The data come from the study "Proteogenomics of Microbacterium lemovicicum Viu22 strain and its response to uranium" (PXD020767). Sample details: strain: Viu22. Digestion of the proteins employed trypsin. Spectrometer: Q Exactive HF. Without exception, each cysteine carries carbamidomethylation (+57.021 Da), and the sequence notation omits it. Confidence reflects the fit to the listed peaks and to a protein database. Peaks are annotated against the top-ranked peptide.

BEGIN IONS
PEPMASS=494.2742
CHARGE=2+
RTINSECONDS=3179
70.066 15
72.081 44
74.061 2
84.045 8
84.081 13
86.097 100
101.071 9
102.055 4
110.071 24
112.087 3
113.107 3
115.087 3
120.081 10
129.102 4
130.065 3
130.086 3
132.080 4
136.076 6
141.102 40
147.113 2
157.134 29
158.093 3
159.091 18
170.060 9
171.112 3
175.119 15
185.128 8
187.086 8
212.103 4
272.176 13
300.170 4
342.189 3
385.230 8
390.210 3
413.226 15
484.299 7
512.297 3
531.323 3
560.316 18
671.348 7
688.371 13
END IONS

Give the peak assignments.
175.119: y1, 390.210: y4, 560.316: y6, 688.371: y7, 300.170: b2, 158.093: y1-NH3, 671.348: y7-NH3, 272.176: a2, 74.061: T immonium, 84.045: Q-NH3 immonium, 86.097: L/I immonium, 101.071: Q immonium, 112.087: R-NH3 immonium, 159.091: W immonium

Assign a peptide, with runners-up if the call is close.
IWQGLTGGR [good]

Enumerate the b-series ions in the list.
b2.

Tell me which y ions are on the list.
y1, y4, y6 and y7.

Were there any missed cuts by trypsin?
No.

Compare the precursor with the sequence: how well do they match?
Calculation gives m/z 494.2722, hence an error of +4.1 ppm.